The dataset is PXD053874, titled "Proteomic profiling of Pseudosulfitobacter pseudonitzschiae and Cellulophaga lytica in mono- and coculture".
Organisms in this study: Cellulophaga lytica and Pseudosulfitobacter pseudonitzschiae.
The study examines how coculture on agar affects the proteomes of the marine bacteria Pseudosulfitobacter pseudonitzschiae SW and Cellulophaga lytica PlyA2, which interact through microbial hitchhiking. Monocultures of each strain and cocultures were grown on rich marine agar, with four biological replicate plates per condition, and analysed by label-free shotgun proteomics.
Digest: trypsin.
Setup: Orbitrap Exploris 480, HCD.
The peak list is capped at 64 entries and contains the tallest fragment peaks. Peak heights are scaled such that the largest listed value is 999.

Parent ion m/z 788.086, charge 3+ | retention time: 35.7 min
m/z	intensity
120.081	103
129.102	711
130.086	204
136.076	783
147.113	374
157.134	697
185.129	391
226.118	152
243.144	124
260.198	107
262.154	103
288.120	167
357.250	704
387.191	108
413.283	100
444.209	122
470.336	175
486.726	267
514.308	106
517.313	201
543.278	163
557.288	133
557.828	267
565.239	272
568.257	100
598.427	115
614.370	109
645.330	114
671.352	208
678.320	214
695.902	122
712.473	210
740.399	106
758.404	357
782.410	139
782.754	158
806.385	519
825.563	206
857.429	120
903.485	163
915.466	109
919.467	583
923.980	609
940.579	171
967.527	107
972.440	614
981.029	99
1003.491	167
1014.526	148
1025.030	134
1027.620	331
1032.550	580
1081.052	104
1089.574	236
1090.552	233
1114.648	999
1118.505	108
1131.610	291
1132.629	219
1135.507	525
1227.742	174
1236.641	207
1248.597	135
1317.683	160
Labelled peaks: 147.113 = y1 | 260.198 = y2 | 357.250 = y3 | 470.336 = y4 | 598.427 = y5 | 712.473 = y6 | 825.563 = y7 | 413.283 = y7^2 | 940.579 = y8 | 1027.620 = y9 | 514.308 = y9^2 | 1114.648 = y10 | 557.828 = y10^2 | 1227.742 = y11 | 614.370 = y11^2 | 695.902 = y12^2 | 903.485 = y15^2 | 967.527 = y16^2 | 1025.030 = y17^2 | 1089.574 = y18^2 | 185.129 = b2 | 557.288 = b5 | 857.429 = b7 | 972.440 = b8 | 486.726 = b8^2 | 1135.507 = b9 | 568.257 = b9^2 | 1248.597 = b10 | 1003.491 = b17^2 | 129.102 = y1-18 | 130.086 = y1-17 | 1081.052 = y18-17^2 | 157.134 = a2 | 782.410 = precursor-17^3 | 243.144 = KN internal | 136.076 = immonium Y
Best candidate: ALEDKNWDYISSDLNKLPIK, probability 99%
Modifications: none
Elemental formula: C107H168N26O34
Bond coverage: 17 of 19
Protein: GDP-L-fucose synthase (fcl, F0R9U2)
Location: 194-213
Measured neutral mass: 2361.236 Da
Order not shown by the fragments: A1-L2, N6-W7